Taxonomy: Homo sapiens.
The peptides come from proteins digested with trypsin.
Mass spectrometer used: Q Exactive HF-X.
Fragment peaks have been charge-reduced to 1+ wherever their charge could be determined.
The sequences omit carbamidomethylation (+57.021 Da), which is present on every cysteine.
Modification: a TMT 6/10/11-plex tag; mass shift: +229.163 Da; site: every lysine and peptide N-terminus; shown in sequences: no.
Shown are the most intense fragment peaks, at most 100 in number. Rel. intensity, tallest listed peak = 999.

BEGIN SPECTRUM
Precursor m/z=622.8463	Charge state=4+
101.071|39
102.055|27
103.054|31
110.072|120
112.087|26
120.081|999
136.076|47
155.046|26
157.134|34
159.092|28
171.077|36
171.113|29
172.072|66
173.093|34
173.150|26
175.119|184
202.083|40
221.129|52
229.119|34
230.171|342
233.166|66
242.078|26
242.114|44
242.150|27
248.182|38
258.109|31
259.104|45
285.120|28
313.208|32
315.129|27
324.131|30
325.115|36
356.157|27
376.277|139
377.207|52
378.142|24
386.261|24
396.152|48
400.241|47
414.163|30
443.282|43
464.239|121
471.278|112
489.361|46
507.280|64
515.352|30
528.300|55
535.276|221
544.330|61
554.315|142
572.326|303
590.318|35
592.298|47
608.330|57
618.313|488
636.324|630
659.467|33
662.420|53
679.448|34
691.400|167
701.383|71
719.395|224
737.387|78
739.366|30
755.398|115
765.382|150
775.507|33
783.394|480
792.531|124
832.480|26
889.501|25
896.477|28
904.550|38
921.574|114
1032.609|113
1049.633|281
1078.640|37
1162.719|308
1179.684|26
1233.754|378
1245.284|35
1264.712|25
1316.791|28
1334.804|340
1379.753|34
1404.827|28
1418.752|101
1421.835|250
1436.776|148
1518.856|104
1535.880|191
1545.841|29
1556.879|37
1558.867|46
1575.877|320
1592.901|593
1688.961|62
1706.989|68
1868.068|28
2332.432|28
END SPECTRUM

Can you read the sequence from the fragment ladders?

The precursor at m/z 622.8463 with charge 4+ has a neutral mass of 2487.356 Da.

y series from the C-terminal end, starting value H2O + H+ (19.018):
y1 175.119: +156.101 = R
y3 679.448: +504.329 = perhaps F + K(+229.16) (order unknown)
y4 792.531: +113.083 = L/I
y5 921.574: +129.043 = E
y6 1049.633: +128.059 = Q
y7 1162.719: +113.086 = L/I
y8 1233.754: +71.035 = A
y9 1334.804: +101.050 = T
y10 1421.835: +87.031 = S
y11 1535.880: +114.045 = N
y12 1592.901: +57.021 = G
Last y ion to MH+: 895.46 = a gap, left open

b fragments, read from the N-terminus, starting with one proton (1.007):
b1 377.207: +376.200 = M(+15.99) with the terminal +229.16
b2 464.239: +87.032 = S
b3 535.276: +71.037 = A
b4 636.324: +101.048 = T
b5 783.394: +147.070 = F
b6 896.477: +113.083 = L/I

Partial sequence: M[Oxidation]SATFLGNSTALQEL<504.329>R. L stands for leucine or isoleucine, which have the same mass.

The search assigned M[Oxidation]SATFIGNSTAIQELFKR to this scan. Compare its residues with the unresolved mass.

FK[TMT6plex] weighs 504.326, for the gap of 504.329.
The peptide's calculated mass is 2487.356 Da.

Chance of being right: 85%
Lower-ranked matches: M[Oxidation]ASTFIGNSTAIQELFKR (5%)
Peak assignments (best match):
101.071: Imm-Q
102.055: Imm-E
112.087: Imm-R-NH3
120.081: Imm-F
171.113: internal IG
172.072: internal GN
173.093: internal AT
175.119: y1
202.083: internal NS
230.171: cleaved tag
242.150: internal IQ
258.109: internal QE
259.104: internal GNS
377.207: b1
400.241: b2-CH4SO
464.239: b2
471.278: b3-CH4SO
507.280: a3
515.352: y2-NH3
535.276: b3
572.326: b4-CH4SO
608.330: a4
618.313: b4-H2O
636.324: b4
662.420: y3-NH3
679.448: y3
719.395: b5-CH4SO
755.398: a5
765.382: b5-H2O
775.507: y4-NH3
783.394: b5
792.531: y4
832.480: b6-CH4SO
889.501: b7-CH4SO
896.477: b6
904.550: y5-NH3
921.574: y5
1032.609: y6-NH3
1049.633: y6
1162.719: y7
1233.754: y8
1316.791: y9-H2O
1334.804: y9
1421.835: y10
1518.856: y11-NH3
1535.880: y11
1575.877: y12-NH3
1592.901: y12
1688.961: y13-NH3